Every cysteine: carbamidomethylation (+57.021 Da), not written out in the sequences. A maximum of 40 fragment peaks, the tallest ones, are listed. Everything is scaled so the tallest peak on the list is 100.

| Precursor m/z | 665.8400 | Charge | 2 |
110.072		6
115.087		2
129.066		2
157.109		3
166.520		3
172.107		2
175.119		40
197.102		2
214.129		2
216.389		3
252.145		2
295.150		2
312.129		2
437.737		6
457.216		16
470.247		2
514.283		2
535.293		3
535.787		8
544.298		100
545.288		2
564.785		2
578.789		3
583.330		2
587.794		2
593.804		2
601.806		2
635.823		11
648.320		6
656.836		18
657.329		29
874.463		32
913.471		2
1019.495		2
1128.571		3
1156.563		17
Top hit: GADGRPGHLSAHR (high, 99%)
Modified residues: none; Formula: C54H87N23O17; Calculated monoisotopic mass: 1329.6650 Da; Matched intensity: 87%; Backbone bonds with an ion: 7 of 12; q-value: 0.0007; From protein: Methyltransferase (FRAAL5015, Q0RFT6); Taxon: Frankia alni; Neutral mass: 1329.665 Da
Fragment matches:
immonium H: 110.072
b2: 129.066
y1-H2O: 157.109
y1: 175.119
internal-GR: 214.129
y2-NH3: 295.150
y8 2+: 437.737
b5: 457.216
y4: 470.247
y10-H2O 2+: 535.293
y10-NH3 2+: 535.787
y10 2+: 544.298
b12 2+: 578.789
y5: 583.330
y11 2+: 601.806
precursor-H2O 2+: 656.836
precursor-NH3 2+: 657.329
y8: 874.463
b11: 1019.495
a12: 1128.571
b12: 1156.563

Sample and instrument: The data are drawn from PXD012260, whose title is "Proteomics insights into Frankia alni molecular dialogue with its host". The sample was sourced from Frankia alni ACN14a. Conditions of this sample: strain: ACN14a. Protein digestion was performed with trypsin. Mass spectrometer: Q Exactive.